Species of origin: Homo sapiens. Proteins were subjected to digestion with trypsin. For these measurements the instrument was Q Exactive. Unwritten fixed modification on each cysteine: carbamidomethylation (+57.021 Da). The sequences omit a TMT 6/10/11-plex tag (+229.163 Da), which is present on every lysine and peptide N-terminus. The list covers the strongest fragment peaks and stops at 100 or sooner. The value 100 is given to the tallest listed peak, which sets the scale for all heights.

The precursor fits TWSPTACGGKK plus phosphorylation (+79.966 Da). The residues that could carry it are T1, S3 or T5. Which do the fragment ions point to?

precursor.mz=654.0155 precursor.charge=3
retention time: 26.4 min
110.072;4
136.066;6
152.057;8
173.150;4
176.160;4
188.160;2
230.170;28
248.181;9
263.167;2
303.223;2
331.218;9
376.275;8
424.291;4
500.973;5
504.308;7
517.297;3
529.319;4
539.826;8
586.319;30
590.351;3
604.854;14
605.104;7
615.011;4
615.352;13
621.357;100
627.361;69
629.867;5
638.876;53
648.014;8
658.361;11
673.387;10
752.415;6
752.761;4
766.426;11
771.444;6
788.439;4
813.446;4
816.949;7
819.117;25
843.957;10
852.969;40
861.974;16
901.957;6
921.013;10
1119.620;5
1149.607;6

The peptide is TWS[Phospho]PTACGGKK; the site is S3. On the basis of b1 at 331.218 and b2 at 517.297, the site that fits is S3, not T1. Ion evidence (y7 2+ at 590.351 and y8 2+ at 638.876) fits S3, not T5.

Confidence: 99%
Peaks accounted for:
ion	m/z
y1	376.275
y4 2+	424.291
y5 2+	504.308
y6 2+	539.826
y7 2+	590.351
y8 2+	638.876
b1	331.218
b2	517.297
y8-H2O 2+	629.867
y9-H3PO4 2+	673.387
y10-H3PO4 2+	766.426
b3-H3PO4	586.319
a1	303.223
parent-H3PO4 3+	621.357
parent-H2O 3+	648.014
intact tag	230.170